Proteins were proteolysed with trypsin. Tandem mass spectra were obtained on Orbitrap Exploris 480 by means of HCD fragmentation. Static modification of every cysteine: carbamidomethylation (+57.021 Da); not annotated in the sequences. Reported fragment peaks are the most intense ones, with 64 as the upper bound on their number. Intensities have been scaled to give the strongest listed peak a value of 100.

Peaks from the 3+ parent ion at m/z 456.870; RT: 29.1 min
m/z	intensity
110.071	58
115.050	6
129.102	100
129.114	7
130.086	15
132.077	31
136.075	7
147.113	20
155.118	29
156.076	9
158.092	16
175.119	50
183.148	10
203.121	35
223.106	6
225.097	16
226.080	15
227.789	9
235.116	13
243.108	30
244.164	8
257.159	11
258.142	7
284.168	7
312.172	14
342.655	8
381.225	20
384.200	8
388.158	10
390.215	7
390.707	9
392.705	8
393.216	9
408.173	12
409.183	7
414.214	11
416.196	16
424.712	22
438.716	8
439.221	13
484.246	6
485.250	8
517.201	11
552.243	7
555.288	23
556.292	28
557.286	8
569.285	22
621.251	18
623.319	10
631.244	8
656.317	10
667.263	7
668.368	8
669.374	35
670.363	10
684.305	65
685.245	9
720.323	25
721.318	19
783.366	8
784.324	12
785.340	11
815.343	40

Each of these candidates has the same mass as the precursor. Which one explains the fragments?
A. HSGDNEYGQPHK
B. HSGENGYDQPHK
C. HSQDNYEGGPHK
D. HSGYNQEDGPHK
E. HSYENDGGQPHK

Option: E; peptide: HSYENDGGQPHK.

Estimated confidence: 99%
Peak labels:
110.071 → imm. H
129.102 → y1-H2O
130.086 → y1-NH3
136.075 → imm. Y
147.113 → y1
225.097 → b2
284.168 → y2
312.172 → y6²⁺
381.225 → y3
388.158 → b3
517.201 → b4
623.319 → y6
631.244 → b5
721.318 → y7-NH3